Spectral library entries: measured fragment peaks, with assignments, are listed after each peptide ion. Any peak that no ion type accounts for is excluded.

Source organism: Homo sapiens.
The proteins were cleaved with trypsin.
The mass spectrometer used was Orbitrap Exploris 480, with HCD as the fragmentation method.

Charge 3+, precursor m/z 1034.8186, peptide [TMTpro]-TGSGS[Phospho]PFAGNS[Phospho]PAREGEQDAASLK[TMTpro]
305.215 22 tag ion
406.262 22 b1
451.320 52 y1
463.283 6 b2
550.316 12 b3
564.403 16 y2
607.338 12 b4
651.436 27 y3
676.358 100 y10++
722.473 12 y4
754.404 7 y11++
773.415 5 b6-H3PO4
774.340 4 b5
793.510 37 y5
829.439 5 y13-H2O++
838.450 52 y13++
872.960 5 y14-H3PO4++
908.533 8 y6
920.480 13 b7-H3PO4
958.493 11 y16-H3PO4++
991.506 9 b8-H3PO4
994.014 8 y17-H3PO4++
1002.156 22 parent-H3PO4+++
1007.477 4 y16++
1018.465 4 b7
1036.598 7 y7
1089.489 8 b8
1106.494 4 b19-H3PO4++
1116.076 25 y19-H3PO4++
1162.589 6 b10-H3PO4
1165.067 5 y19++
1222.660 10 y9
1329.591 5 b11-H3PO4
1351.696 6 y10
1675.898 5 y13
1676.891 6 y13 13C
Assignment confidence: 0.99

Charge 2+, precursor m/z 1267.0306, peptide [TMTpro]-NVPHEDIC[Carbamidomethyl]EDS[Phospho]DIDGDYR
110.071 2 imm. H
112.087 2 imm. R-NH3
136.076 3 imm. Y
158.093 2 y1-NH3
175.119 13 y1
235.119 5 internal PH
305.215 3 tag ion
321.155 5 y2-NH3
338.182 100 y2
364.162 2 internal PHE
391.263 6 a1
419.257 76 b1
453.210 2 y3
479.189 4 internal PHED
490.331 36 a2
492.219 2 y4-H2O
510.230 52 y4
518.326 67 b2
592.271 3 internal PHEDI
608.232 2 y5-NH3
615.378 3 b3
625.257 6 y5
720.330 2 y6-H2O
724.440 4 a4
738.341 26 y6
752.438 10 b4
836.344 2 y7-NH3
849.373 3 b12-H3PO4++
853.369 11 y7
853.486 3 a5
881.480 8 b5
910.856 3 y15-H3PO4++
922.390 18 y8-H3PO4
959.381 5 y16-H3PO4++
996.503 22 b6
1037.419 7 y9-H3PO4
1109.589 5 b7
1166.462 3 y10-H3PO4
1218.041 44 parent-H3PO4++
1269.620 2 b8
1326.490 5 y11-H3PO4
1398.666 3 b9
1439.574 15 y12-H3PO4
1513.695 5 b10
1554.603 6 y13-H3PO4
1683.650 6 y14-H3PO4
1697.745 4 b12-H3PO4
1820.704 2 y15-H3PO4
1917.755 15 y16-H3PO4
1925.838 3 b14-H3PO4
2097.899 2 b16-H3PO4
Assignment confidence: 0.99

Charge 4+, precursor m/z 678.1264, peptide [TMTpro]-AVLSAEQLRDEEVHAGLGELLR
110.071 100 imm. H
158.093 2 y1-NH3
175.119 15 y1
181.108 3 internal HA-CO
209.103 5 internal HA
209.140 2 internal VH-CO
237.134 3 internal VH
271.176 3 y2-NH3
288.202 2 y2
300.155 2 internal LGE
305.214 3 tag ion
348.256 2 a1
376.251 7 b1
401.287 6 y3
475.319 11 b2
483.280 12 y9++
513.302 2 y4-NH3
530.328 2 y4
587.351 20 y5
588.404 7 b3
628.005 8 b14+++
636.882 2 b9++
651.681 4 b15+++
657.425 3 b4-H2O
670.690 5 b16+++
673.621 1 parent-H2O++++
673.873 2 parent-NH3++++
675.436 5 b4
694.395 3 b10++
700.434 10 y6
727.392 2 b18+++
740.427 3 y7-NH3
746.472 3 b5
757.456 55 y7
758.917 13 b11++
770.403 5 b19+++
788.904 2 y14-NH3++
814.438 2 b12-H2O++
814.932 2 b12-NH3++
823.439 100 b12++
828.493 68 y8
853.955 2 y15++
863.965 3 b13-H2O++
872.973 62 b13++
875.516 2 b6
965.552 10 y9
982.510 2 y17++
983.017 3 y17++ 13C
1003.576 2 b7
1018.032 4 y18++
1061.547 10 y19++
1062.048 14 y19++ 13C
1109.578 2 y20-NH3++
1118.090 10 y20++
1159.105 2 y21-NH3++
1167.623 9 y21++
1203.139 3 b20-NH3++
Assignment confidence: 0.99